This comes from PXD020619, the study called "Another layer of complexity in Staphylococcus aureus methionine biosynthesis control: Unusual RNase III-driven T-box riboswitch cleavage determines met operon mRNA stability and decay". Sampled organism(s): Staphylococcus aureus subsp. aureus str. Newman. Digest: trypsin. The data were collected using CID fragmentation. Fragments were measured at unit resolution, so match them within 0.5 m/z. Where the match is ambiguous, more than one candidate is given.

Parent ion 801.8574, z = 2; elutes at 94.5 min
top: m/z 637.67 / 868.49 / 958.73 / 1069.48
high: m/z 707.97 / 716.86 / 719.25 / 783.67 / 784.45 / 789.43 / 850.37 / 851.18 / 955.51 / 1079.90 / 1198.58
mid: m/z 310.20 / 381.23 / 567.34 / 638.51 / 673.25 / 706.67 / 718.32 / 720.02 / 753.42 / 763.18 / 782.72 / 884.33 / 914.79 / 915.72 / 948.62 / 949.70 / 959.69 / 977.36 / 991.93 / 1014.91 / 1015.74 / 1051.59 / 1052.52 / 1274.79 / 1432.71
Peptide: GISFENSN[Deamidated]GEWAYK (0.99)
Modifications: deamidation on N8
Formula: C72H99N17O25
Intensity explained: 43%
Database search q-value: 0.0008
Protein match: Uncharacterized protein (NWMN_0364, A0A0H3K685)
Protein positions: 73-86
Taxon: Staphylococcus aureus
Stretches of unproven order: G1-I2, G9-E10, Y13-K14
Assigned peaks: y2 at 310.20; y3 at 381.23; y4 at 567.34; y6 at 753.42; y7 at 868.49; y8 at 955.51; y9 at 1069.48; y10 at 1198.58; y11++ at 673.25; y12 at 1432.71; y12++ at 716.86; b8 at 850.37; y9-H2O at 1051.59; y9-NH3 at 1052.52; y12-H2O++ at 707.97; b7-NH3 at 718.32